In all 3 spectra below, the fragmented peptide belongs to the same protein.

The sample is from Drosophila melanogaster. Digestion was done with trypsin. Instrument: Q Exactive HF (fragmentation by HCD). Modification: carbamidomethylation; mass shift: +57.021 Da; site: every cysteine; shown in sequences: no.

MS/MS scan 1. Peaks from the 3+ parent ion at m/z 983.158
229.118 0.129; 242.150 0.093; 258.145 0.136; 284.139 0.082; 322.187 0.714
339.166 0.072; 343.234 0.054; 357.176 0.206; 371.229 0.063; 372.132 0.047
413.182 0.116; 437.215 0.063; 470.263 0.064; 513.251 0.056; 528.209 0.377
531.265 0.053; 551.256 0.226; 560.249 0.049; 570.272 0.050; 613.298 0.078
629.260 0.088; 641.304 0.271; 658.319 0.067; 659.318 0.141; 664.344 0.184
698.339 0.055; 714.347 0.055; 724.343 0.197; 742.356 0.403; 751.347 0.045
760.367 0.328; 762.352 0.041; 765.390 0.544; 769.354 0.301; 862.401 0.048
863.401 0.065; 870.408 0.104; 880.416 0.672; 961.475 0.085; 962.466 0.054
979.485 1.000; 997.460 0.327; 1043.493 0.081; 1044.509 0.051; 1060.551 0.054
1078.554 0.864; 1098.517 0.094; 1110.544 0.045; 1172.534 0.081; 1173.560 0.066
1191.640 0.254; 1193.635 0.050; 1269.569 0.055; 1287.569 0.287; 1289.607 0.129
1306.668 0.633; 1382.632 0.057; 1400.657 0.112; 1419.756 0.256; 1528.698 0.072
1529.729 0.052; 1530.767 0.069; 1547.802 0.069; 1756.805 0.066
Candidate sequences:
1) TVGLCGATPWEDLQIDIVVDTINDFR (secure)
Peaks accounted for: 322.187: y2 +FR; 437.215: y3 +D; 551.256: y4 +N; 664.344: y5 +I; 765.390: y6 +T; 880.416: y7 +D; 979.485: y8 +V; 1078.554: y9 +V; 1191.640: y10 +I; 1306.668: y11 +D; 1419.756: y12 +I; 1547.802: y13 +Q; 258.145: b3 +TVG; 371.229: b4 +L; 531.265: b5 +C; 659.318: b7 +GA; 760.367: b8 +T; 1043.493: b10 +PW; 1172.534: b11 +E; 1287.569: b12 +D; 1400.657: b13 +L; 1528.698: b14 +Q; 1756.805: b16 +ID; 862.401: y7-H2O; 863.401: y7-NH3; 961.475: y8-H2O; 962.466: y8-NH3; 1060.551: y9-H2O; 1530.767: y13-NH3; 513.251: b5-H2O; 570.272: b6-H2O; 641.304: b7-H2O; 742.356: b8-H2O; 1269.569: b12-H2O; 1382.632: b13-H2O; 343.234: a4; 229.118: internal DL; 242.150: internal LQ; 284.139: internal PW; 357.176: internal DLQ; 413.182: internal PWE; 470.263: internal DLQI; 528.209: internal PWED; 769.354: internal PWEDLQ

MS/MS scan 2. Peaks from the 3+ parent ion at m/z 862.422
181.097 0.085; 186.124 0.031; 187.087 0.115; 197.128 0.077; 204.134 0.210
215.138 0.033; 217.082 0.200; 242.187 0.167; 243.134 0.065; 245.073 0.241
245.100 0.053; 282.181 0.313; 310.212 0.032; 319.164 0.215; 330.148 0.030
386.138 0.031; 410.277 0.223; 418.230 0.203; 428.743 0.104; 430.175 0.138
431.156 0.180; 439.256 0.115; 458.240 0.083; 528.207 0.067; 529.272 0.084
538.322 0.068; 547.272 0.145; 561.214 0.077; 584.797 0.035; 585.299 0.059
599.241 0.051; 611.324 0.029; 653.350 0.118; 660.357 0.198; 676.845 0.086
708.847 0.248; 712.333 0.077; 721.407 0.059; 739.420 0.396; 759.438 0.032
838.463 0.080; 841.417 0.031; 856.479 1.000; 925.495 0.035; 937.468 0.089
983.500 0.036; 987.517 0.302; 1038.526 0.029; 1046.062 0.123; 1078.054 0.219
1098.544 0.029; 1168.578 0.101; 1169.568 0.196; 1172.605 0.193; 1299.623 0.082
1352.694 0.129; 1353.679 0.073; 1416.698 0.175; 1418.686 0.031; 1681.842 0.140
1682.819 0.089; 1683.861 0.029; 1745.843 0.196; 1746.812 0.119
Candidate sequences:
1) DEWPALKPTMPM[+15.9949]GQMPVLEVDGK (secure)
Peaks accounted for: 204.134: y2 +GK; 319.164: y3 +D; 418.230: y4 +V; 547.272: y5 +E; 660.357: y6 +L; 856.479: y8 +PV; 428.743: y8++; 987.517: y9 +M; 1172.605: y11 +GQ; 1416.698: y13 +PM[+15.9949]; 708.847: y13++; 1745.843: y16 +PTM; 1078.054: y20++; 245.073: b2 +DE; 431.156: b3 +W; 528.207: b4 +P; 599.241: b5 +A; 712.333: b6 +L; 937.468: b8 +KP; 1038.526: b9 +T; 1169.568: b10 +M; 186.124: y2-H2O; 838.463: y8-H2O; 1098.544: y10-NH3; 1352.694: y13-CH4SO; 676.845: y13-CH4SO++; 1681.842: y16-CH4SO; 217.082: a2; 197.128: internal PV; 215.138: internal LE-CO; 242.187: internal LK; 243.134: internal LE; 282.181: internal PAL; 310.212: internal PVL; 330.148: internal PTM; 410.277: internal PALK; 430.175: internal PM[+15.9949]GQ; 439.256: internal PVLE; 458.240: internal KPTM; 538.322: internal PVLEV; 561.214: internal PM[+15.9949]GQM; 653.350: internal PVLEVD

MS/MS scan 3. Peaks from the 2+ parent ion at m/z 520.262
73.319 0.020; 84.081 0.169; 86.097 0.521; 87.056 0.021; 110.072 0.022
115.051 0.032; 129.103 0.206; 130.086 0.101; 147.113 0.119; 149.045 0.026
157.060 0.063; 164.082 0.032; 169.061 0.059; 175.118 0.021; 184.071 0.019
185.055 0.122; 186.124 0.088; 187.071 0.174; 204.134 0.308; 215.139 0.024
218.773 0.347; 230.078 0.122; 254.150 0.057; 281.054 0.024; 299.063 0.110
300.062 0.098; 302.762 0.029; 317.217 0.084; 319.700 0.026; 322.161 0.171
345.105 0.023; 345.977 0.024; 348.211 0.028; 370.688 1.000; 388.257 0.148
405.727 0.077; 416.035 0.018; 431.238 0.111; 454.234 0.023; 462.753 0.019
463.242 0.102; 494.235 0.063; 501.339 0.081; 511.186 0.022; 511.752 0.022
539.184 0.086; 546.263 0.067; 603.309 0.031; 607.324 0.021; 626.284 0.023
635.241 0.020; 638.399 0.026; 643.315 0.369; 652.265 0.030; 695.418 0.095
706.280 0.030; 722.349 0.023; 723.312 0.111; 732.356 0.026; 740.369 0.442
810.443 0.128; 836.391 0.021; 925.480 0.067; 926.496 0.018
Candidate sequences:
1) DNDGHLALGK (secure)
Peaks accounted for: 147.113: y1 +K; 204.134: y2 +G; 317.217: y3 +L; 388.257: y4 +A; 501.339: y5 +L; 638.399: y6 +H; 319.700: y6++; 695.418: y7 +G; 348.211: y7++; 810.443: y8 +D; 405.727: y8++; 462.753: y9++ +N; 230.078: b2 +DN; 345.105: b3 +D; 539.184: b5 +GH; 652.265: b6 +L; 723.312: b7 +A; 836.391: b8 +L; 129.103: y1-H2O; 130.086: y1-NH3; 186.124: y2-H2O; 454.234: y9-NH3++; 635.241: b6-NH3; 706.280: b7-NH3; 511.186: a5; 511.752: prec-NH3++; 84.081: imm(K-NH3); 86.097: imm(L/I); 87.056: imm(N); 110.072: imm(H)
Apparently also in the isolation window: EGIPPDQQR (2+, m/z 520.26): 175.118: y1; 187.071: b2; 431.238: y3; 546.263: y4; 643.315: y5; 740.369: y6

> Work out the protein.
Glutathione S-transferase S1 (GstS1, P41043).

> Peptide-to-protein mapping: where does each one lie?
DEWPALKPTMPMGQMPVLEVDGK (83-105), TVGLCGATPWEDLQIDIVVDTINDFR (120-145), DNDGHLALGK (185-194).

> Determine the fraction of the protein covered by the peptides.
The sequence coverage is 59 of 249 residues, equal to 24%.